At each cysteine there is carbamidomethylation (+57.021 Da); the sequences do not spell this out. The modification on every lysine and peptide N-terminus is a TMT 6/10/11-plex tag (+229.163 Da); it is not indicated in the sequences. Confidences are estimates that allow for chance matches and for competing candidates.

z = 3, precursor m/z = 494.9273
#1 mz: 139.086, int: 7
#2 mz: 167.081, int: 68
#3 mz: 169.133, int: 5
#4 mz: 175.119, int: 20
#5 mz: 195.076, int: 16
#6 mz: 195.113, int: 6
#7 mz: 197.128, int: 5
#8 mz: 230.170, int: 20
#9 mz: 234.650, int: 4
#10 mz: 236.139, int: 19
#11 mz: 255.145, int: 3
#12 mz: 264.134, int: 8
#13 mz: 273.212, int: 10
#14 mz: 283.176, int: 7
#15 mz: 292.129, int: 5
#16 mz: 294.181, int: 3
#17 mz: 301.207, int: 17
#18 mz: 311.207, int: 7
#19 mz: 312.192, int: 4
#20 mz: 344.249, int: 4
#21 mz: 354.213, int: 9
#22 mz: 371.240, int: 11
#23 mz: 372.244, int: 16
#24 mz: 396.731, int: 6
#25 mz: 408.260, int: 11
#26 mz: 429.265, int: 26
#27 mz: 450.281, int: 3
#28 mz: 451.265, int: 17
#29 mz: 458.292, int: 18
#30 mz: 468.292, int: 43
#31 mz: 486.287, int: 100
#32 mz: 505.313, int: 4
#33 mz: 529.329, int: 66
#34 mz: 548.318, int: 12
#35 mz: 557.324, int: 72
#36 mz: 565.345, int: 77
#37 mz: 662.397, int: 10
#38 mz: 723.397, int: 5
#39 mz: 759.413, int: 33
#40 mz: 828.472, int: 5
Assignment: AAGGAPS[Phospho]PPPPVR
ID confidence: 0.99
Theoretical neutral mass: 1481.7595 Da
Matched intensity: 76%
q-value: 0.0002
From protein: TBC1 domain family member 10B (TBC1D10B, Q4KMP7)
Position in protein: 672-684
Taxon: Homo sapiens
Precursor neutral mass: 1481.760 Da
Order taken from the database: P6-S7, P11-V12
Fragment ions:
#1 mz: 139.086, int: 7 (?)
#2 mz: 167.081, int: 68 (?)
#3 mz: 169.133, int: 5 (PV-CO internal)
#4 mz: 175.119, int: 20 (y1)
#5 mz: 195.076, int: 16 (?)
#6 mz: 195.113, int: 6 (PP internal)
#7 mz: 197.128, int: 5 (PV internal)
#8 mz: 230.170, int: 20 (intact tag)
#9 mz: 234.650, int: 4 (y4^2)
#10 mz: 236.139, int: 19 (?)
#11 mz: 255.145, int: 3 (?)
#12 mz: 264.134, int: 8 (?)
#13 mz: 273.212, int: 10 (a1)
#14 mz: 283.176, int: 7 (y5^2)
#15 mz: 292.129, int: 5 (?)
#16 mz: 294.181, int: 3 (PPV internal)
#17 mz: 301.207, int: 17 (b1)
#18 mz: 311.207, int: 7 (?)
#19 mz: 312.192, int: 4 (?)
#20 mz: 344.249, int: 4 (a2)
#21 mz: 354.213, int: 9 (y3-NH3)
#22 mz: 371.240, int: 11 (y3)
#23 mz: 372.244, int: 16 (b2)
#24 mz: 396.731, int: 6 (?)
#25 mz: 408.260, int: 11 (?)
#26 mz: 429.265, int: 26 (b3)
#27 mz: 450.281, int: 3 (y4-H2O)
#28 mz: 451.265, int: 17 (y4-NH3)
#29 mz: 458.292, int: 18 (a4)
#30 mz: 468.292, int: 43 (y4)
#31 mz: 486.287, int: 100 (b4)
#32 mz: 505.313, int: 4 (?)
#33 mz: 529.329, int: 66 (a5)
#34 mz: 548.318, int: 12 (y5-NH3)
#35 mz: 557.324, int: 72 (b5)
#36 mz: 565.345, int: 77 (y5)
#37 mz: 662.397, int: 10 (y6)
#38 mz: 723.397, int: 5 (b7-H3PO4)
#39 mz: 759.413, int: 33 (?)
#40 mz: 828.472, int: 5 (y8-H3PO4)

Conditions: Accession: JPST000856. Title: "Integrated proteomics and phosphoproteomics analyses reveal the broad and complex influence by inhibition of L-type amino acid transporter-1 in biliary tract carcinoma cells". organism=Homo sapiens. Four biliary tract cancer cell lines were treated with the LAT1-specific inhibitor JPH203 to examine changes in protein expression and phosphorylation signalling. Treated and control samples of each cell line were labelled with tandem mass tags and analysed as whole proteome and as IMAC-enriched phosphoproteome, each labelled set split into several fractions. Conditions of this sample: strain: HuCCT1; material: biliary tract cancer cells; extract: IMAC phosphopeptide enrichment. Digestion was done with trypsin. Recorded on Q Exactive.